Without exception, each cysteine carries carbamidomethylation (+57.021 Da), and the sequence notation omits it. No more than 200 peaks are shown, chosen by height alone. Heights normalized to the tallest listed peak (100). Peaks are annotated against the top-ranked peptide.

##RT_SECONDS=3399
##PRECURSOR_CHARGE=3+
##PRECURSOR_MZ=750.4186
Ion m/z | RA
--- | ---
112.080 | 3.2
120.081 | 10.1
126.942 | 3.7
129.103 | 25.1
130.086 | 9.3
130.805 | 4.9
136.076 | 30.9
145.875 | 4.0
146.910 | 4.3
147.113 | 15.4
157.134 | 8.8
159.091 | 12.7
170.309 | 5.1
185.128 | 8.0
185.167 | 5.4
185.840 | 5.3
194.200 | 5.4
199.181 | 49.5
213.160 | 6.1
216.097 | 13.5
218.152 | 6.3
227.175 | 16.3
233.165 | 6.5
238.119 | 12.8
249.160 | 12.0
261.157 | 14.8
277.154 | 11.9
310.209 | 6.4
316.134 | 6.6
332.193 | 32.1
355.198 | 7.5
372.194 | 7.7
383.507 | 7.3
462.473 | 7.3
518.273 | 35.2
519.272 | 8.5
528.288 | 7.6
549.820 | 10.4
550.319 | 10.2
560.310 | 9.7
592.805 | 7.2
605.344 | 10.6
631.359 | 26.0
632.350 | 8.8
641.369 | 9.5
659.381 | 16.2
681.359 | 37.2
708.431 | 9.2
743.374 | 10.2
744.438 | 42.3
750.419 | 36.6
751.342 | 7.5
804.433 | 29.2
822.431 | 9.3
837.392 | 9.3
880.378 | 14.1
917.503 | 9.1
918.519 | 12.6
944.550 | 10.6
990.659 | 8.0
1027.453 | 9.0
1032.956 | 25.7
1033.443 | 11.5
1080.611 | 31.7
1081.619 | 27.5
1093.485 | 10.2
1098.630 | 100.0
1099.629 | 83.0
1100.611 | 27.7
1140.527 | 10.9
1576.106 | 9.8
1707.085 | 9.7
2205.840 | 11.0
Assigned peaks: 147.11 y1+ | 261.16 y2+ | 332.19 y3+ | 518.27 y4+ | 631.36 y5+ | 744.44 y6+ | 944.55 y8+ | 1098.63 y10+ | 549.82 y10++ | 227.18 b2+ | 560.31 b5+ | 659.38 b6+ | 822.43 b7+ | 129.10 y1-H2O+ | 130.09 y1-NH3+ | 1080.61 y10-H2O+ | 605.34 y11-NH3++ | 310.21 b3-H2O+ | 641.37 b6-H2O+ | 804.43 b7-H2O+ | 917.50 b8-H2O+ | 199.18 a2+ | 185.17 internal VL-CO | 213.16 internal VL | 216.10 internal SQ | 249.16 internal YL-CO | 277.15 internal YL | 355.20 internal PGTV | 136.08 imm. Y | 159.09 imm. W | 519.27 y4+ isotope | 550.32 y10++ isotope | 1081.62 y10-H2O+ isotope | 1099.63 y10+ isotope
Match: LLTTMVYLSQPGTVLLWANK with an M+1 precursor
Reliability: highly likely
Chemical formula: C105H170N24O28S | Theoretical neutral mass: 2247.2337 Da | Share of listed intensity explained: 65% | Cleavages seen: 12 of 19 | Protein's organism: Homo sapiens | Observed mass: 2248.234 Da (M+1 peak)

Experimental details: Organism(s): Homo sapiens. Digest: trypsin. Fragmentation mode: HCD.